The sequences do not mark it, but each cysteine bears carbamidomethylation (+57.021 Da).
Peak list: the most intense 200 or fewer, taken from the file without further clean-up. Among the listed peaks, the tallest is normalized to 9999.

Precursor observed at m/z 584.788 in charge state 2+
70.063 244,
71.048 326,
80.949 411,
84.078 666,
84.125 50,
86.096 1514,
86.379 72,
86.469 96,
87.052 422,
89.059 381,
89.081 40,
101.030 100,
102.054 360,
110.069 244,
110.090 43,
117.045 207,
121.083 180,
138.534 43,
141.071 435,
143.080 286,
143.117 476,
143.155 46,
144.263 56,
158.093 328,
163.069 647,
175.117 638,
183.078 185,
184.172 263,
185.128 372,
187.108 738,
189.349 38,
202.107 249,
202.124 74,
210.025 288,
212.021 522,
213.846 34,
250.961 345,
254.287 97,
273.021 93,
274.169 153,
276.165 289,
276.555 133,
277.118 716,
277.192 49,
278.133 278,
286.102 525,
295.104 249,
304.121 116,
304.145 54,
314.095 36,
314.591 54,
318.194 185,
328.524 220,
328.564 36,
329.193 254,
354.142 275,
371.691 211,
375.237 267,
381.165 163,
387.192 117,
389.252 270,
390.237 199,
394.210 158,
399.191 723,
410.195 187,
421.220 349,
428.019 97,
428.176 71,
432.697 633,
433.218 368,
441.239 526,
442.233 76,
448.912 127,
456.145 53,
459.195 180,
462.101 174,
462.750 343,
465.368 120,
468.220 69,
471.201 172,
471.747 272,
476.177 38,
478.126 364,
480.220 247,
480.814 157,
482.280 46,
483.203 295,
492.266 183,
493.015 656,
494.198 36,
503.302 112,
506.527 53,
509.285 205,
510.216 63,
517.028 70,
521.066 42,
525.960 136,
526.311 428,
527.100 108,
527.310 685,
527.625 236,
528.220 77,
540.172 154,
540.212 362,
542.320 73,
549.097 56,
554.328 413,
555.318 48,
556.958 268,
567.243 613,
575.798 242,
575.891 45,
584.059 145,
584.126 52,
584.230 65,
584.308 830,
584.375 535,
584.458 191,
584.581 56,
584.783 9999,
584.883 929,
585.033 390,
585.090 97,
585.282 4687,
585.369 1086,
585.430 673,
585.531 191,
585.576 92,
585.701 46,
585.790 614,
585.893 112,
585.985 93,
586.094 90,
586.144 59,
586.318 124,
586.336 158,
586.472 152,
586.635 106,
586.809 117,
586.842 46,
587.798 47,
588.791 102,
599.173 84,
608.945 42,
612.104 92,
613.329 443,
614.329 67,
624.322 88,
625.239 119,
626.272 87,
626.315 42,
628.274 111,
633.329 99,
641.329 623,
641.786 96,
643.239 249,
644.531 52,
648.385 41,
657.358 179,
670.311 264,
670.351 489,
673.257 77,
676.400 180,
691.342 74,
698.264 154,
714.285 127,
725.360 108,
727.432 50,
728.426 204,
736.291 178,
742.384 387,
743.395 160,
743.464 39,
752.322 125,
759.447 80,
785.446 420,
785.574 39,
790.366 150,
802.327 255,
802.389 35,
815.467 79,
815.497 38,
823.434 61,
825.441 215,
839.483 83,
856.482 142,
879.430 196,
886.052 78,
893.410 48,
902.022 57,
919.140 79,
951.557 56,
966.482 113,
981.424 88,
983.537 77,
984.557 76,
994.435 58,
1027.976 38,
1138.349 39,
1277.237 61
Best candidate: (-17.03)-QDSITDHLTR 90%
Mods: cyclisation to pyroglutamate on the N-terminus
Calculated mass: 1167.5520 Da
Backbone bonds with an ion: 8 of 9
Protein: ABC transporter permease (dppB, I3R271)
Residues: 128-137
Species: Haloferax mediterranei
Observed mass: 1167.561 Da
Order not shown by the fragments: Q1-D2
Peak labels: 86.096 (imm L/I); 110.069 (imm H); 158.093 (y1-NH3); 175.117 (y1); 276.165 (y2); 286.102 (a3); 314.095 (b3); 371.691 (y6++); 389.252 (y3); 462.750 (y8-H2O++); 471.747 (y8++); 509.285 (y4-NH3); 510.216 (b5-H2O); 526.311 (y4); 528.220 (b5); 584.783 (precursor++); 625.239 (b6-H2O); 641.329 (y5); 725.360 (y6-NH3); 742.384 (y6); 893.410 (b8); 994.435 (b9)

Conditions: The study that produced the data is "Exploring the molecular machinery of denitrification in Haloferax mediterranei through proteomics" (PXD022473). The analysed material came from Haloferax mediterranei ATCC 33500. Peptides were generated by digestion with trypsin. How were the ions fragmented? By CID.